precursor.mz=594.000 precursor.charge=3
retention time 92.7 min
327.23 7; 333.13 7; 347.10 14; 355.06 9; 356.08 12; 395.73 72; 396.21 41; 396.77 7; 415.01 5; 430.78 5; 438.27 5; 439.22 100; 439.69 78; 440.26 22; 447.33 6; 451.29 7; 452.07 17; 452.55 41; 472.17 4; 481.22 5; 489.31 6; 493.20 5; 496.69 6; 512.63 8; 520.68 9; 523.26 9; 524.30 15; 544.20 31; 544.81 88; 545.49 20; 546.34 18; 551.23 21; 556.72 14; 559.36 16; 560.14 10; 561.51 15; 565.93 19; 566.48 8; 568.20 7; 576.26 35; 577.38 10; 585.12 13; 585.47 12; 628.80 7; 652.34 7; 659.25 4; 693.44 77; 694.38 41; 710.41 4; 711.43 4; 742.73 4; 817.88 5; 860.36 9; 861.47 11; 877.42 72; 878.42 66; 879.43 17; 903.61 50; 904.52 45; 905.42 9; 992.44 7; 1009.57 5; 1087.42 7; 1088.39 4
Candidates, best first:
  (tmtpro)-LAGFPLPQGAYWR, probability 0.99
Theoretical neutral mass: 1778.9793 Da
Explained intensity: 34%
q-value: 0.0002
Order taken from the database: L1-A2, G3-F4, P5-L6, P7-Q8, G9-A10, W12-R13
Labelled peaks: y3+ = 524.30 | y5+ = 652.34 | y7+ = 877.42 | y7++ = 439.22 | y9++ = 544.20 | b2+ = 489.31 | b4+ = 693.44 | b6+ = 903.61 | b6++ = 452.55 | b10++ = 628.80 | b11++ = 710.41 | b4+ isotope = 694.38

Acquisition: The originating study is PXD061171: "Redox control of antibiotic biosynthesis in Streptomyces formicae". The sample was prepared from Streptomyces formicae. Peptides were produced with trypsin as the protease. These are CID spectra acquired on Orbitrap Eclipse. MS2 resolution: low (0.5 m/z tolerance).